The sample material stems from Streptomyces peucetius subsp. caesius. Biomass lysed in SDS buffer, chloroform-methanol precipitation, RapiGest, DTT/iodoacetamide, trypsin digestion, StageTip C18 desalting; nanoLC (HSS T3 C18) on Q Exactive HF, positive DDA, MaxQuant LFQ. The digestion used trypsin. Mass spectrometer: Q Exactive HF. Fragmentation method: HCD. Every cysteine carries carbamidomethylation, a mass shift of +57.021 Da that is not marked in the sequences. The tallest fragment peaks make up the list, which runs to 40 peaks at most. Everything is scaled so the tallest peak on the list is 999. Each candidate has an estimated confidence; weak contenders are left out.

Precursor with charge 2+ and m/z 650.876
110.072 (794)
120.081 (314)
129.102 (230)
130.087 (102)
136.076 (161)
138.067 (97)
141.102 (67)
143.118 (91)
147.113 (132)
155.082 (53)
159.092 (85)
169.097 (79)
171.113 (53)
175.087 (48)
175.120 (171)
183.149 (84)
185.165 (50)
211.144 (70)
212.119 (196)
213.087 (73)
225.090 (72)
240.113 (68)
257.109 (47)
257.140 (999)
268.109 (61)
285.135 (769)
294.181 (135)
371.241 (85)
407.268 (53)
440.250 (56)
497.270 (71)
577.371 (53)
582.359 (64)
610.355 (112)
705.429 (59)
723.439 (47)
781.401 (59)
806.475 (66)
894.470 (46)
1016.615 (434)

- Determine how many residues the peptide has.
  Length: 11 residues.

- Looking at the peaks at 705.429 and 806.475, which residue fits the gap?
  Gap of 101.046 observed, consistent with residue mass 101.048 for threonine (T).

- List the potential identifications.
  HFPLTQGILFK, probability 99%

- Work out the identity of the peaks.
  147.113  y(1)
294.181  y(2)
407.268  y(3)
577.371  y(5)
705.429  y(6)
806.475  y(7)
1016.615  y(9)
285.135  b(2)
781.401  b(7)
129.102  y(1)-H2O
130.087  y(1)-NH3
257.140  a(2)
143.118  int. GI-CO
171.113  int. GI
183.149  int. PL-CO
211.144  int. PL
440.250  int. PLTQ
497.270  int. PLTQG
610.355  int. PLTQGI
110.072  immonium H
120.081  immonium F